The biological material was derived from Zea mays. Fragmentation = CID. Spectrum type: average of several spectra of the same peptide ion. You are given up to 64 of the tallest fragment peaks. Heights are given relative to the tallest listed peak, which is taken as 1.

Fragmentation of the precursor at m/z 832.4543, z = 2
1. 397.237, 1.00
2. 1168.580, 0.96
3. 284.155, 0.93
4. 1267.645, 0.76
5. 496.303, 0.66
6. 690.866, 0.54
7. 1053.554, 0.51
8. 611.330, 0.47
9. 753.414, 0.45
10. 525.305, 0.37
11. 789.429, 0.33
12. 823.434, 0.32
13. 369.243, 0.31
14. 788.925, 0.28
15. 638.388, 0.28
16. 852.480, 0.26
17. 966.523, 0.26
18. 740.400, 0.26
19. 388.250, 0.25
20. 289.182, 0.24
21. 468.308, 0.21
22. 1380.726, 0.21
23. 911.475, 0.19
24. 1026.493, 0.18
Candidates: {"SPVIVDSNVDLHVAAK": 0.99}
Molecular formula: C73H122N20O24
Calculated monoisotopic mass: 1662.8941 Da
Annotation: 284.155 b3, 289.182 y3, 369.243 a4, 388.250 y4, 397.237 b4, 468.308 a5, 496.303 b5, 525.305 y5, 611.330 b6, 638.388 y6, 690.866 y13++, 740.400 y14++, 753.414 y7, 788.925 y15++, 789.429 y15++ iso1, 823.434 precursor-H2O++, 852.480 y8, 911.475 b9, 966.523 y9, 1026.493 b10, 1053.554 y10, 1168.580 y11, 1267.645 y12, 1380.726 y13